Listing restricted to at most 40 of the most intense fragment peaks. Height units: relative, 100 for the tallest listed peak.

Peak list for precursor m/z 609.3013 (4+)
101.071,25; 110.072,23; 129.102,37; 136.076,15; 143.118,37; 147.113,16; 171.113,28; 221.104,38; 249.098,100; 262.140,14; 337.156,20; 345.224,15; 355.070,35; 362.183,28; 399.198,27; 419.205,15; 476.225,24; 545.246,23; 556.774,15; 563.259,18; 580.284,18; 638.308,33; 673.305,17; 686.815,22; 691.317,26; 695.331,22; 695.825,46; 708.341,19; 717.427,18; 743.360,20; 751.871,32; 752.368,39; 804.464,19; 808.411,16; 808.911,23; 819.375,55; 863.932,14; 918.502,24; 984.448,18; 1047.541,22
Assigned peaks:
147.113: y(1)
262.140: y(2)
399.198: y(3)
984.448: y(8)
556.774: y(9)^2+
638.308: y(10)^2+
695.331: y(11)^2+
751.871: y(12)^2+
808.411: y(13)^2+
249.098: b(2)
362.183: b(3)
419.205: b(4)
476.225: b(5)
563.259: b(6)
691.317: b(7)
819.375: b(8)
129.102: y(1)-18
686.815: y(11)-17^2+
743.360: y(12)-17^2+
863.932: y(14)-17^2+
545.246: b(6)-18
673.305: b(7)-18
337.156: b(7)-18^2+
221.104: a(2)
143.118: int. LG-28
171.113: int. LG
101.071: imm Q
110.072: imm H
136.076: imm Y
752.368: y(12)^2+ isotope
808.911: y(13)^2+ isotope
Ranked matches:
1. (-17.03)-QHLGGSQQLLNYKQEGRDHDK - 0.99
Molecular formula: C103H160N34O35
Cleavages seen: 15 of 20
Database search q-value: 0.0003
Protein match: Semenogelin-2 (SEMG2, Q02383)
Species: Homo sapiens
Measured neutral mass: 2433.176 Da

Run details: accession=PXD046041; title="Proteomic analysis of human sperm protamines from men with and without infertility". Origin (species): Homo sapiens. Sample conditions: material: sperm; extract: acid-extracted protamines, gel bands of protamine 1 and 2. Digestion enzyme: trypsin. Measurements were performed with Orbitrap Fusion Lumos as the instrument.